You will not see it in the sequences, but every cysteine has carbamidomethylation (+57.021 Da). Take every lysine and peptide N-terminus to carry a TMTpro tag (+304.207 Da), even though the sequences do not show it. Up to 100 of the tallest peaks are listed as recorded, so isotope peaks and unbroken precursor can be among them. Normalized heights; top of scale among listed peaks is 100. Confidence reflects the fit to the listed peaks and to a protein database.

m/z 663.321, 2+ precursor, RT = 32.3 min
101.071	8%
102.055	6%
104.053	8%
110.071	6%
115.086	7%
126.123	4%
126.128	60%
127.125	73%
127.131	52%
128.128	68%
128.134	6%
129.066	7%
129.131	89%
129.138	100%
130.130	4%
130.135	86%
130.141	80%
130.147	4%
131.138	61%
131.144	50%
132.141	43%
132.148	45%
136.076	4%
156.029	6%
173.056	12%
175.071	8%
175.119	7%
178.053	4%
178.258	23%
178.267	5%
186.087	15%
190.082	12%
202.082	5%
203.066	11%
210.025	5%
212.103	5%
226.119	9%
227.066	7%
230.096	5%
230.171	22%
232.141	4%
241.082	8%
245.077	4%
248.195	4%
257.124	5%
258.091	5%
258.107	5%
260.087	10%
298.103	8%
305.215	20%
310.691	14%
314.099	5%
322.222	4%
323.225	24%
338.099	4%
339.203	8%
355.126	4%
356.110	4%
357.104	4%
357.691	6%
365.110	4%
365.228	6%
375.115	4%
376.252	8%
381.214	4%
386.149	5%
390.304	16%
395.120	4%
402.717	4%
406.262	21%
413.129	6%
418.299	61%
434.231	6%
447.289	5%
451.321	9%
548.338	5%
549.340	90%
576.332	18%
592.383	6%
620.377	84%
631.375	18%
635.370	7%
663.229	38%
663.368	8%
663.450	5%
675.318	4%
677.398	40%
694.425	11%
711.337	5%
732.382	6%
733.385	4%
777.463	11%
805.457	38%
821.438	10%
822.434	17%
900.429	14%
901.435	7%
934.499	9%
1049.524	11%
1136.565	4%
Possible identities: {"LMAGQEDSNG": 0.99}
PTMs: only the fixed ones | Chemical formula: C47[13C]7H89N13[15N]2O21S | Cleavages seen: 8 of 9 | Protein: Myosin light chain 3 (Myl3, P09542) | Species: Mus musculus | Measured neutral mass: 1324.627 Da | Termini: one end was not made by the enzyme
Ion assignments:
* 101.07 = Imm-Q
* 102.06 = Imm-E
* 104.05 = Imm-M
* 126.12 = reporter ion
* 126.13 = reporter ion
* 127.13 = reporter ion
* 127.13 = reporter ion
* 128.13 = reporter ion
* 128.13 = reporter ion
* 129.07 = int(AG)
* 129.13 = reporter ion
* 129.14 = reporter ion
* 130.13 = reporter ion
* 130.14 = reporter ion
* 130.14 = reporter ion
* 130.15 = reporter ion
* 131.14 = reporter ion
* 131.14 = reporter ion
* 132.14 = reporter ion
* 132.15 = reporter ion
* 173.06 = y2-17
* 175.07 = int(DS-28)
* 186.09 = int(GQ)
* 190.08 = y2
* 202.08 = int(SN)
* 203.07 = int(DS)
* 227.07 = int(ED-18)
* 245.08 = int(ED)
* 257.12 = int(AGQ)
* 258.11 = int(QE)
* 260.09 = y3-17
* 305.22 = intact tag
* 375.12 = y4-17
* 390.30 = a1
* 418.30 = b1
* 549.34 = b2
* 592.38 = a3
* 620.38 = b3
* 677.40 = b4
* 777.46 = a5
* 805.46 = b5
* 934.50 = b6
* 1049.52 = b7
* 1136.57 = b8

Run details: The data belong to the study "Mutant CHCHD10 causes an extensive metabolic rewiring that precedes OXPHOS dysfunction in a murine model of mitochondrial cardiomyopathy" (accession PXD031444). Species sampled: Mus musculus. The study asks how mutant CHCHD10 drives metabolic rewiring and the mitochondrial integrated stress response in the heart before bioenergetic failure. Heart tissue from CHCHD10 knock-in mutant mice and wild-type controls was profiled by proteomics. Sample details: material: heart. The peptides come from proteins digested with trypsin. Fragmentation by HCD; spectra measured on Orbitrap Fusion Lumos.